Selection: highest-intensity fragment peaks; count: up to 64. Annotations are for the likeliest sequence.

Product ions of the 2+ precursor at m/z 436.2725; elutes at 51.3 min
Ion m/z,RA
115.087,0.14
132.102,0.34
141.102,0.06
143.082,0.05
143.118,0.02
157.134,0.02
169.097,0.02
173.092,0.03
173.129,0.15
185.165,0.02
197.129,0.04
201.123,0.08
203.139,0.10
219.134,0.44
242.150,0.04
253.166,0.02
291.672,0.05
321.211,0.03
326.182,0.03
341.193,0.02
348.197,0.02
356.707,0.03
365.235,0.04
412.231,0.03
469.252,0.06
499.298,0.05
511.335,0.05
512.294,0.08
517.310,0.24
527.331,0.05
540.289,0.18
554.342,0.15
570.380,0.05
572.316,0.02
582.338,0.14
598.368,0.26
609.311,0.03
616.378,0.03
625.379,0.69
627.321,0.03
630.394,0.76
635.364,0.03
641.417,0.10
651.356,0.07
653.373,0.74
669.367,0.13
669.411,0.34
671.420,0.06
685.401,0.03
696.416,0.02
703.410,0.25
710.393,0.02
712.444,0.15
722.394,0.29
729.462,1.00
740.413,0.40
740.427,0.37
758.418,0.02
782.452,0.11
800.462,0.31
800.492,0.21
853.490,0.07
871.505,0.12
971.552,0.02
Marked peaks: 132.102 [y1 +L]; 203.139 [y2 +A]; 517.310 [y5 +RSA]; 630.394 [y6 +L]; 729.462 [y7 +V]; 365.235 [y7++]; 800.492 [y8 +A]; 143.082 [b2 +AA]; 242.150 [b3 +V]; 511.335 [b5 +LR]; 598.368 [b6 +S]; 669.411 [b7 +A]; 499.298 [y5-H2O]; 115.087 [a2]
Top hit: AAVLRSAAL
Conf.: very high
Modifications: none
Calculated mass: 870.5287 Da
Error: +2.0 ppm
Bond coverage: 8 of 8
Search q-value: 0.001
Organism: Homo sapiens
Stretches of unproven order: none

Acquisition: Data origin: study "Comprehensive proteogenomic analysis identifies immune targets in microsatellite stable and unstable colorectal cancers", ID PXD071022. The specimen is from Homo sapiens. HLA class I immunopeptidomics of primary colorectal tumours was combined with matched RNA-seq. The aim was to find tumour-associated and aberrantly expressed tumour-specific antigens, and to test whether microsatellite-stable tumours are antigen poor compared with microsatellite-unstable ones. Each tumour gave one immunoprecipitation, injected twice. Conditions of this sample: material: primary tumor tissue (colon); clinical group: colorectal adenocarcinoma; extract: HLA class I peptides (W6/32 immunoprecipitation). No protease step here; the peptides were measured undigested. What were the spectra measured on? Orbitrap Ascend.